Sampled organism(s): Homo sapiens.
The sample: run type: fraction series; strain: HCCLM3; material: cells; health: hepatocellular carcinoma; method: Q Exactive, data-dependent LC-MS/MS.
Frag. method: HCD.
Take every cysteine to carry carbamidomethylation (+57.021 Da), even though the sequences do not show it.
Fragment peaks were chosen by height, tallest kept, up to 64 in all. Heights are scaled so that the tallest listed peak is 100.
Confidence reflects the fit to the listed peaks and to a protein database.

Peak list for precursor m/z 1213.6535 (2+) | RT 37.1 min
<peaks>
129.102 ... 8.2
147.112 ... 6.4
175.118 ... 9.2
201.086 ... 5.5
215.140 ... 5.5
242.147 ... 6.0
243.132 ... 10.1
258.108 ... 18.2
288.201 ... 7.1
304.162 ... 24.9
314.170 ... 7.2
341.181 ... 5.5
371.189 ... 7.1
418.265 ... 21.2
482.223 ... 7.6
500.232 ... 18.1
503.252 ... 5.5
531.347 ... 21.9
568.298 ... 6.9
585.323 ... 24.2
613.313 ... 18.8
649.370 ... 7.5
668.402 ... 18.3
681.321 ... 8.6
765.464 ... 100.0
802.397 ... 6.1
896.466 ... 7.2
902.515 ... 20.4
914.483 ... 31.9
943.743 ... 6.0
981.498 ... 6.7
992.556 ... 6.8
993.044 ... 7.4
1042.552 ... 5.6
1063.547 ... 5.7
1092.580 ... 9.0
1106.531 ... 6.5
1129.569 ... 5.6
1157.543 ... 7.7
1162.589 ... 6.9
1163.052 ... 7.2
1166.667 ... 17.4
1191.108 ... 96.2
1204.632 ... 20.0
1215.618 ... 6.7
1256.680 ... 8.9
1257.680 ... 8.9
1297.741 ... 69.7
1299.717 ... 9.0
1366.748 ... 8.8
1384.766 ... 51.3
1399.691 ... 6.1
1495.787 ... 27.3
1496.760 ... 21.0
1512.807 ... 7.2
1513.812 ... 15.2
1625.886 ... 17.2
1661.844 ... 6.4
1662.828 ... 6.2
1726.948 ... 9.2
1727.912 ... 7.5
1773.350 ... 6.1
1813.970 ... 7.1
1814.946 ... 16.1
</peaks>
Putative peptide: LEAEGLSTLQSPGQLHPHLTVAK (confidence 0.99)
Modified residues: none | Monoisotopic mass: 2425.2965 Da | Precursor mass error: -1.7 ppm | Share of listed intensity explained: 64% | Taxon: Homo sapiens
Fragment ions: 765.46 y7 | 1297.74 y12 | 1384.77 y13 | 914.48 b9 | 1495.79 y14-NH3 | 585.32 a6 | 531.35 y5 | 418.27 y4 | 902.52 y8 | 1204.63 parent-H2O++ | 613.31 b6 | 668.40 y6 | 258.11 internal-AEG | 500.23 b5 | 1625.89 y15 | 243.13 b2 | 1726.95 y16 | 1092.58 y21++ | 1366.75 y13-H2O | 129.10 y1-H2O | 482.22 b5-H2O | 649.37 y12++ | 314.17 b3 | 896.47 b9-H2O | 1512.81 y14 | 1813.97 y17 | 371.19 internal-AEGL | 992.56 y19++ | 1661.84 b16 | 147.11 y1 | 242.15 internal-LQ | 1042.55 b10 | 1129.57 b11 | 201.09 internal-EA | 215.14 a2